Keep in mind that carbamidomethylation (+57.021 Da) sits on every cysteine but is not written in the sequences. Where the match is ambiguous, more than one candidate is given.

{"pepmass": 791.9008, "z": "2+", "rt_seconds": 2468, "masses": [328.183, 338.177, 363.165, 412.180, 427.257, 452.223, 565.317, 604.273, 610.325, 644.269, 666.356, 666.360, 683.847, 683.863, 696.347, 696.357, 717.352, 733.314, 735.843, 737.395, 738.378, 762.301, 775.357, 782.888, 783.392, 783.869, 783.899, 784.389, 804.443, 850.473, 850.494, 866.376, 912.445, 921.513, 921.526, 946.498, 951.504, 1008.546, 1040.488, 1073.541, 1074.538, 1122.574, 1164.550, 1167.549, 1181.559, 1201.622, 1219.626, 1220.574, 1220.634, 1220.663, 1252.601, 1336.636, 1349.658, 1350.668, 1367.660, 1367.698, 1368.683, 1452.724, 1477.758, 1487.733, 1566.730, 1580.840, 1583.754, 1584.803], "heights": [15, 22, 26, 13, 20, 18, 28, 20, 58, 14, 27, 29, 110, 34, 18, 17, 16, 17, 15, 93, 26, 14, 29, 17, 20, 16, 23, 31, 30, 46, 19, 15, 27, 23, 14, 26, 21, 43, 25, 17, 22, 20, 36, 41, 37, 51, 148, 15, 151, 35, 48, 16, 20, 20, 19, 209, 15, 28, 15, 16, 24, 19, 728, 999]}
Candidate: SQ(+0.98)FPNSAIATINYR (70%); or SQFPN(+0.98)SAIATINYR (10%)
Same sequence; the site is what is uncertain.
Explained peaks, assuming the first:
- y2, 338.18
- y3, 452.22
- y4, 565.32
- y5, 666.36
- y6, 737.40
- y7, 850.47
- y8, 921.51
- y9, 1008.55
- y10, 1122.57
- y11, 1219.63
- y11^2+, 610.33
- y12^2+, 683.86
- b7, 733.31
- y11-18, 1201.62
- y12-17, 1349.66
- y13-18, 1477.76
- b6-18, 644.27
- p-18^2+, 782.89
- p-17^2+, 783.39
- p-17^2+ iso1, 783.90
- y11 iso1, 1220.63
- y12-17 iso1, 1350.67

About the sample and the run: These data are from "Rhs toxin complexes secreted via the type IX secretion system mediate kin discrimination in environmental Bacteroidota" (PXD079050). The sample comes from Chryseobacterium nematophagum. Sample details: material: culture supernatant (secreted proteins); genotype: wild type; time: overnight culture; extract: TCA precipitation. The peptides come from proteins digested with trypsin. Spectrometer: timsTOF HT.